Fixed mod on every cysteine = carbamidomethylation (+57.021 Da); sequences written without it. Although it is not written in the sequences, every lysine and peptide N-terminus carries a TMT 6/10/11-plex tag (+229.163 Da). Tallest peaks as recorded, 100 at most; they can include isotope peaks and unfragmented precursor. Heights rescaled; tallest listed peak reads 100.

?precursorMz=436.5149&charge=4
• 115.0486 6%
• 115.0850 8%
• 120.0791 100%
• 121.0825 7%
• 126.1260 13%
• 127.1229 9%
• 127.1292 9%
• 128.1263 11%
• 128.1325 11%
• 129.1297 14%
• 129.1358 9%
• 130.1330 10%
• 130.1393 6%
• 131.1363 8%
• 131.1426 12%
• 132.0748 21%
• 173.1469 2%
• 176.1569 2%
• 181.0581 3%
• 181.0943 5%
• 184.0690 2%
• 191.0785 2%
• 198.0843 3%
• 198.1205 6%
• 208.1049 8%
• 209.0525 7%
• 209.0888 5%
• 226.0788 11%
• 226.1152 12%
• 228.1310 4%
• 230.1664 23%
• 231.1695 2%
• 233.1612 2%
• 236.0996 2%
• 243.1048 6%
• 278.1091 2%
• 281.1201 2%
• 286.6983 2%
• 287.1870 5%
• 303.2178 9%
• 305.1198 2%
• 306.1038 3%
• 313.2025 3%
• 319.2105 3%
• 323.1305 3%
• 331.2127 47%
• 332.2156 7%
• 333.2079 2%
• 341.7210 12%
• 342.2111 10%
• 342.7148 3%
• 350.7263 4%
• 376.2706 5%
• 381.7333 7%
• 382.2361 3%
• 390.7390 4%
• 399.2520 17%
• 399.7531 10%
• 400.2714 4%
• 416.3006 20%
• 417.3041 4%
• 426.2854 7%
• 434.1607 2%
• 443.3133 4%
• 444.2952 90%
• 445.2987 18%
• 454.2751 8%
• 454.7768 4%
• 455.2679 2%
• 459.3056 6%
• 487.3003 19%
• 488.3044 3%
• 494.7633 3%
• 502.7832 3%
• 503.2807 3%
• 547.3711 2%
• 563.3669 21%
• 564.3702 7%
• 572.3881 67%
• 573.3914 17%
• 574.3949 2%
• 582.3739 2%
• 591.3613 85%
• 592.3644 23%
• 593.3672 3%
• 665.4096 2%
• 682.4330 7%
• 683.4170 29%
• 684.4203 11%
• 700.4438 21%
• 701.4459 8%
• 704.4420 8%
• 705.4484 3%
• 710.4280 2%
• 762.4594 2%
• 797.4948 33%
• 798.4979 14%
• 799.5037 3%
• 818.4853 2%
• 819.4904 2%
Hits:
1) TIFINQPQLT[Dehydrated]K [0.90]
Mods: dehydration on T10
Elemental formula: C76[13C]8H137N17[15N]2O20
Monoisotopic mass: 1742.0496 Da
Explained intensity: 84%
Bond coverage: 10 of 10
From protein: Phospholipid-transporting ATPase IA (Atp8a1, P70704)
Observed mass: 1742.030 Da
Residues whose order the peaks leave open: none
Ion assignments:
- Imm-F, 120.0791
- Imm-F 13C, 121.0825
- reporter, 126.1260
- reporter, 127.1229
- reporter, 127.1292
- reporter, 128.1263
- reporter, 128.1325
- reporter, 129.1297
- reporter, 129.1358
- reporter, 130.1330
- reporter, 130.1393
- reporter, 131.1363
- reporter, 131.1426
- int(QP-CO), 198.1205
- int(QP), 226.1152
- int(IN), 228.1310
- cleaved tag, 230.1664
- cleaved tag 13C, 231.1695
- int(NQ), 243.1048
- y3^2, 286.6983
- a1, 303.2178
- b1, 331.2127
- b1 13C, 332.2156
- y4-H2O^2, 341.7210
- y4-NH3^2, 342.2111
- y4-NH3^2 13C, 342.7148
- y4^2, 350.7263
- y1, 376.2706
- y5-NH3^2, 390.7390
- y5^2, 399.2520
- y5^2 13C, 399.7531
- a2, 416.3006
- a2 13C, 417.3041
- b2-H2O, 426.2854
- b2, 444.2952
- b2 13C, 445.2987
- y6-H2O^2, 454.2751
- y6-H2O^2 13C, 454.7768
- y2, 459.3056
- a3, 563.3669
- a3 13C, 564.3702
- y3, 572.3881
- y3 13C, 573.3914
- y3 13C2, 574.3949
- b3, 591.3613
- b3 13C, 592.3644
- b3 13C2, 593.3672
- y4-H2O, 682.4330
- y4-NH3, 683.4170
- y4-NH3 13C, 684.4203
- y4, 700.4438
- y4 13C, 701.4459
- b4, 704.4420
- b4 13C, 705.4484
- y5, 797.4948
- y5 13C, 798.4979
- y5 13C2, 799.5037
- b5, 818.4853
- b5 13C, 819.4904

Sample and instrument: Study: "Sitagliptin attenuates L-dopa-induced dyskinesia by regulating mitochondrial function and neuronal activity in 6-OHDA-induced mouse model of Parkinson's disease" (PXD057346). The sample material stems from Mus musculus. Experimental condition: run type: fraction series; material: striatum; mixed conditions: vehicle + L-dopa and sitagliptin + L-dopa; fraction: fraction 01. Protease for the digest: trypsin. Which instrument and fragmentation? Orbitrap Exploris 240 and HCD.